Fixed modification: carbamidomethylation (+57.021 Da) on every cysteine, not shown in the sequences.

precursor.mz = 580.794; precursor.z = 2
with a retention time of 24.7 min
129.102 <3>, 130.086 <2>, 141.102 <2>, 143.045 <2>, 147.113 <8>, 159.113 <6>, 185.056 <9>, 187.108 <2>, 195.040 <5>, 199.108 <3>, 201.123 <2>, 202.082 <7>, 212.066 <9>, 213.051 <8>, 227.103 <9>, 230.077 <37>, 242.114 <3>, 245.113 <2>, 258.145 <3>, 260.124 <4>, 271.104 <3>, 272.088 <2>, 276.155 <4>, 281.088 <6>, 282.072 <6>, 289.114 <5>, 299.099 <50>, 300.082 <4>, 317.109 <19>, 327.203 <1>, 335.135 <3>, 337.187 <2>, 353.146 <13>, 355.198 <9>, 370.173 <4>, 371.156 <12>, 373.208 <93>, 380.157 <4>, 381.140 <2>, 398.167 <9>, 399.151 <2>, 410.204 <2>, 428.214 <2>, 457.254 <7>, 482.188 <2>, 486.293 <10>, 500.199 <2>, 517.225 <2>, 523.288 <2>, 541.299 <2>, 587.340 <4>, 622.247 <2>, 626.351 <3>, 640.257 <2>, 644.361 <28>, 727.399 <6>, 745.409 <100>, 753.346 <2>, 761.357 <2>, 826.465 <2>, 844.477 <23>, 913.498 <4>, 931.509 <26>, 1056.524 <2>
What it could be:
1. DNSVTGTLPEK (0.99)
Mods: none | Elemental formula: C48H81N13O20 | Calculated monoisotopic mass: 1159.5721 Da | Intensity explained: 84% | Protein's organism: Flavobacterium johnsoniae | Measured neutral mass: 1159.573 Da
Identified fragments:
129.102  y1-H2O
130.086  y1-NH3
147.113  y1
159.113  internal-SV-CO
187.108  internal-SV
199.108  internal-PE-CO
201.123  internal-VT
202.082  a2
212.066  b2-H2O
213.051  b2-NH3
227.103  internal-PE
230.077  b2
242.114  internal-TGT-H2O
258.145  y2-H2O
260.124  internal-TGT
276.155  y2
289.114  a3
299.099  b3-H2O
300.082  b3-NH3
317.109  b3
355.198  y3-H2O
373.208  y3
398.167  b4-H2O
399.151  b4-NH3
457.254  y9-H2O^2
486.293  y4
500.199  b5-NH3
517.225  b5
587.340  y5
626.351  y6-H2O
644.361  y6
727.399  y7-H2O
745.409  y7
826.465  y8-H2O
844.477  y8
913.498  y9-H2O
931.509  y9

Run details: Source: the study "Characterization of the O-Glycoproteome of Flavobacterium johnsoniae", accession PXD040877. The biological material was derived from Flavobacterium johnsoniae UW101. Digest: trypsin. MS used: Orbitrap Fusion Lumos.